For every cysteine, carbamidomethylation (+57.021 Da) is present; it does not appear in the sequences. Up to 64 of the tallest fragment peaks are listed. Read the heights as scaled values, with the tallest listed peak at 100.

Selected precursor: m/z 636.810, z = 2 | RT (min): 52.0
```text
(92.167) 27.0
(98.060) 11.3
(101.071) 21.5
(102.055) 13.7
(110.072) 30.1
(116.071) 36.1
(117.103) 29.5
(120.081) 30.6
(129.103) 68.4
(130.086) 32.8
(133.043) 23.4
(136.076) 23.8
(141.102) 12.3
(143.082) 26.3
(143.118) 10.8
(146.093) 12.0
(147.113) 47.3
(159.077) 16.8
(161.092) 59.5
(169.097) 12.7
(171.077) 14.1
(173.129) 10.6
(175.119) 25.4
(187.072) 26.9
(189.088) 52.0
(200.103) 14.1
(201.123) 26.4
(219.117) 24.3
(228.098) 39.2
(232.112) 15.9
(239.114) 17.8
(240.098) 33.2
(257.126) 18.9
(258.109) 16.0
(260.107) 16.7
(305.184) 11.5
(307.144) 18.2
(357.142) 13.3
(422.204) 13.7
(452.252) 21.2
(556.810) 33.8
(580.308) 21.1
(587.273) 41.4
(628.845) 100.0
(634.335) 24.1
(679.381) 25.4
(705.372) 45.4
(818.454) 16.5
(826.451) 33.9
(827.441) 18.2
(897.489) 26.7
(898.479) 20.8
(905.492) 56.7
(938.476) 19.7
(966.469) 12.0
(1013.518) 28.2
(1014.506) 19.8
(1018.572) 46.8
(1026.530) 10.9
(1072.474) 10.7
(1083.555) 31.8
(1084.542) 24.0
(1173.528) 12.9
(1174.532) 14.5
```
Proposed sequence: STGEAFVQFASK at M+1
ID confidence: 0.90
Mods: none; Molecular formula: C57H86N14O19; Theoretical neutral mass: 1270.6194 Da; Matched intensity: 37%; Cleavages seen: 9 of 11; Source protein: Heterogeneous nuclear ribonucleoprotein H3 (Hnrnph3, D3Z3N4); Position in protein: 56-67; Protein's organism: Mus musculus; Measured neutral mass: 1271.605 Da (M+1 peak)
Matched peaks:
| m/z | ion |
|---|---|
| 129.103 | y1-H2O |
| 161.092 | a2 |
| 189.088 | b2 |
| 147.113 | y1 |
| 228.098 | b3-H2O |
| 826.451 | y7 |
| 240.098 | internal GEA-H2O |
| 130.086 | y1-NH3 |
| 1083.555 | y10 |
| 120.081 | F immonium |
| 897.489 | y8 |
| 679.381 | y6 |
| 101.071 | Q immonium |
| 452.252 | y4 |
| 580.308 | y5 |
| 258.109 | internal GEA |
| 171.077 | b2-H2O |
| 102.055 | E immonium |
| 357.142 | b4-H2O |
| 305.184 | y3 |
| 1026.530 | y9 |

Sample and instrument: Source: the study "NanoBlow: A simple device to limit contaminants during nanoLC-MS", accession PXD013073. In terms of species, the sample is from Mus musculus. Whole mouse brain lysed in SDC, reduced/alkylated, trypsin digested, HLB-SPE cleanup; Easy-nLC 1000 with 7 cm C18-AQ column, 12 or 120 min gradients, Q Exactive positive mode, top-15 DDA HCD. Sample details: material: brain tryptic digest; dose: 100 ng peptide injected. Protease: trypsin. The fragmentation method was HCD, and the measurements were made on Q Exactive.